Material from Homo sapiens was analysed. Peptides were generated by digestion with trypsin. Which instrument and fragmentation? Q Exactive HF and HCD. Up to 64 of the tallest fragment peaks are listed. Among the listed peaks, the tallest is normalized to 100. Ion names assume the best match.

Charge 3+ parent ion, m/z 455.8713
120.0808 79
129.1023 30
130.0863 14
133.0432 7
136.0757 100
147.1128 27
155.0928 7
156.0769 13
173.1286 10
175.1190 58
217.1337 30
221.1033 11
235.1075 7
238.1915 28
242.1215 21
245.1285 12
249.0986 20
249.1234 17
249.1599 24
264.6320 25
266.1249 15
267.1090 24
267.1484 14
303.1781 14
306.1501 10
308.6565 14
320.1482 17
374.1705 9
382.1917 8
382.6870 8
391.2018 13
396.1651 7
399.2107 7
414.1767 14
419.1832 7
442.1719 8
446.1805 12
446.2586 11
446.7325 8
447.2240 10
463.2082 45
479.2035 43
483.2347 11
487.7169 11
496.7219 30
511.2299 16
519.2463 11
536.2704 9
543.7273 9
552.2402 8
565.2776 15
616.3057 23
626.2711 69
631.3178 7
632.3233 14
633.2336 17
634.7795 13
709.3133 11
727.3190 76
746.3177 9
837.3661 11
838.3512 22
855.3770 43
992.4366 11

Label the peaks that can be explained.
{"immonium F": 120.0808, "immonium C(cam)": 133.0432, "immonium Y": 136.0757, "y1": 175.1190, "a2": 217.1337, "b2": 245.1285, "internal-EH-18": 249.0986, "internal-HQ": 266.1249, "internal-EH": 267.1090, "y2": 303.1781, "b5^2": 320.1482, "b3": 374.1705, "internal-FEH-18": 396.1651, "internal-FEH": 414.1767, "y6-18^2": 419.1832, "y3-17": 446.1805, "y3": 463.2082, "a4": 483.2347, "y7-18^2": 487.7169, "y7^2": 496.7219, "b4": 511.2299, "y8-18^2": 552.2402, "y4": 626.2711, "y9^2": 634.7795, "y5-18": 709.3133, "y5": 727.3190, "y6-18": 837.3661, "y6-17": 838.3512, "y6": 855.3770, "y7": 992.4366}

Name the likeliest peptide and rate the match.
{"PFEHQTYC[+57.0215]QR": "secure, 99%"}

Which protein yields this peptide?
Mitogen-activated protein kinase 1 (MAPK1, P28482), residues 58 to 67 (other genes whose proteins hold it: 1).

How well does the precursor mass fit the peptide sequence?
Calculated m/z: 455.8717; error: -0.8 ppm.